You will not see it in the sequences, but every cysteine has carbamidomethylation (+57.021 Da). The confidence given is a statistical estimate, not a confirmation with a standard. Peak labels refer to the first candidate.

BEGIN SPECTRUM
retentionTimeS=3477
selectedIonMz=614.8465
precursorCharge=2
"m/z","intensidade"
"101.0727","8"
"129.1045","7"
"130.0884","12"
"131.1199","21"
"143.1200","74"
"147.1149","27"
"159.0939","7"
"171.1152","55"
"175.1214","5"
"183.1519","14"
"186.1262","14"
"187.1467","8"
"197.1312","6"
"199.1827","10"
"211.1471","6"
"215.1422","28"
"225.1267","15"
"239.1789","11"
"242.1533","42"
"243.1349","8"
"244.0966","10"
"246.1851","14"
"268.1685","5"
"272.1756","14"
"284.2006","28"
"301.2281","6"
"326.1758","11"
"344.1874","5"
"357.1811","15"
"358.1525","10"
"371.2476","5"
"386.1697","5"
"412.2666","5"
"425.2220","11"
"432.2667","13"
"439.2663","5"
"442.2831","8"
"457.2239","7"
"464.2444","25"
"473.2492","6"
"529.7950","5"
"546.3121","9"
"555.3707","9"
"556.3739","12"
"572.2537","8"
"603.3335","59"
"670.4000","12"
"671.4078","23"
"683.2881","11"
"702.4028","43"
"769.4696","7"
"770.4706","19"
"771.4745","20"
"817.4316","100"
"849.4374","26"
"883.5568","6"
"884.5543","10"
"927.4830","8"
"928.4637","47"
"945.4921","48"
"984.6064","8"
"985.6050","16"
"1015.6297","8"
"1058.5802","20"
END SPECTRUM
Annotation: y7 at 817.4316, a2 at 143.1200, y5 at 603.3335, b2 at 171.1152, y8 at 945.4921, y8-NH3 at 928.4637, y6 at 702.4028, int(LQ) at 242.1533, b3 at 284.2006, y1 at 147.1149, y8-H2O 2+ at 464.2444, y9 at 1058.5802, int(LQD) at 357.1811, y2 at 246.1851, y3 at 432.2667, y1-NH3 at 130.0884, int(QD) at 244.0966, y4 at 546.3121, immonium Q at 101.0727, y8-H2O at 927.4830, y1-H2O at 129.1045, immonium W at 159.0939, int(VGNW) at 457.2239, y8 2+ at 473.2492, int(DVGN) at 386.1697, y9 2+ at 529.7950
Putative peptide: GLLQDVGNWVK
Conf.: confident
Competing matches: nothing close
Calculated mass: 1227.6612 Da
Mass error: +14.0 ppm
Bond coverage: 9 of 10
Protein: 3-dehydroquinate synthase (aroB, A0AAW8RAM8)
Order not fixed by the main ion series: G1-L2
Further peaks fit a co-eluting peptide: ELTLVDLAVPR (2+, m/z 613.37): y1 at 175.1214, y2 at 272.1756, b3 at 344.1874, y3 at 371.2476, y4 at 442.2831, y5 at 555.3707, y6 at 670.4000, y7 at 769.4696

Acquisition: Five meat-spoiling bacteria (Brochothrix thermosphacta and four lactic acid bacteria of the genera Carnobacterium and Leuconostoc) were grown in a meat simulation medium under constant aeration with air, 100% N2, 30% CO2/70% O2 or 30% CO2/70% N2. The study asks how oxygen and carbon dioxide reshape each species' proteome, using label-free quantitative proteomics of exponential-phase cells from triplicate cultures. Experimental condition: material: bacterial cells; medium: meat simulation medium; time: exponential growth phase. The digestion used trypsin. Acquisition details: instrument Q Exactive HF-X, fragmentation HCD.